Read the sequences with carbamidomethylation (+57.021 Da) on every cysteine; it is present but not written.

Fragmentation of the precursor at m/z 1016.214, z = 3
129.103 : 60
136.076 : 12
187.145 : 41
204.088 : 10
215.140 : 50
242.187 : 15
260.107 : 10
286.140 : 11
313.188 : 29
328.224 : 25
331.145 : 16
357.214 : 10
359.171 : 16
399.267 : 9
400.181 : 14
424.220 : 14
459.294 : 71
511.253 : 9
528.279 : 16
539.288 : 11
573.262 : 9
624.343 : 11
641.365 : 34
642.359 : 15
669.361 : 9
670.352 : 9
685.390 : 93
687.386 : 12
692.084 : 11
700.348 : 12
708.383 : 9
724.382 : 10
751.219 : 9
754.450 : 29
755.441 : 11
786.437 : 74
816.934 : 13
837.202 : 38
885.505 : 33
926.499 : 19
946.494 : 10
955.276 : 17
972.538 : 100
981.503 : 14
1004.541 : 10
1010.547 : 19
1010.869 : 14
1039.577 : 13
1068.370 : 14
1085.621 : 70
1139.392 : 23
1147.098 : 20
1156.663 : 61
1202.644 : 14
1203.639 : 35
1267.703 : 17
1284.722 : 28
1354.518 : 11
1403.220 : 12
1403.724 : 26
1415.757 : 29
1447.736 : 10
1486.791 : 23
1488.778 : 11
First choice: IKDNGIIGDIYSTGLAMQALSVTPEPSKK - 99%
Modified residues: none | Calculated monoisotopic mass: 3045.6056 Da | Protein match: Cobalamin binding intrinsic factor (CBLIF, P27352) | Organism: Homo sapiens | Observed mass: 3045.620 Da | Order not fixed by the main ion series: I1-K2, N4-G5, G8-D9, S12-G14, P24-E25, P26-K29
Peak labels:
129.103 : 60 <y1-H2O>
136.076 : 12 <immonium Y>
187.145 : 41 <unknown>
204.088 : 10 <unknown>
215.140 : 50 <unknown>
242.187 : 15 <b2>
260.107 : 10 <internal MQ>
286.140 : 11 <internal IGD>
313.188 : 29 <internal QAL>
328.224 : 25 <unknown>
331.145 : 16 <internal AMQ>
357.214 : 10 <b3>
359.171 : 16 <unknown>
399.267 : 9 <unknown>
400.181 : 14 <internal DNGI>
424.220 : 14 <unknown>
459.294 : 71 <y4>
511.253 : 9 <b5-NH3>
528.279 : 16 <b5>
539.288 : 11 <unknown>
573.262 : 9 <unknown>
624.343 : 11 <b6-NH3>
641.365 : 34 <b6>
642.359 : 15 <unknown>
669.361 : 9 <unknown>
670.352 : 9 <unknown>
685.390 : 93 <y6>
687.386 : 12 <unknown>
692.084 : 11 <unknown>
700.348 : 12 <unknown>
708.383 : 9 <y13++>
724.382 : 10 <b14++>
751.219 : 9 <unknown>
754.450 : 29 <b7>
755.441 : 11 <unknown>
786.437 : 74 <y7>
816.934 : 13 <unknown>
837.202 : 38 <unknown>
885.505 : 33 <y8>
926.499 : 19 <b9>
946.494 : 10 <unknown>
955.276 : 17 <unknown>
972.538 : 100 <y9>
981.503 : 14 <b19++>
1004.541 : 10 <y19++>
1010.547 : 19 <precursor-NH3+++>
1010.869 : 14 <unknown>
1039.577 : 13 <b10>
1068.370 : 14 <unknown>
1085.621 : 70 <y10>
1139.392 : 23 <unknown>
1147.098 : 20 <y22++>
1156.663 : 61 <y11>
1202.644 : 14 <b11>
1203.639 : 35 <y23++>
1267.703 : 17 <y12-NH3>
1284.722 : 28 <y12>
1354.518 : 11 <unknown>
1403.220 : 12 <y27++>
1403.724 : 26 <y27++ isotope>
1415.757 : 29 <y13>
1447.736 : 10 <b14>
1486.791 : 23 <y14>
1488.778 : 11 <unknown>

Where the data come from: The sample originates from Homo sapiens. Proteins were subjected to digestion with trypsin. For these spectra the fragmentation method was HCD.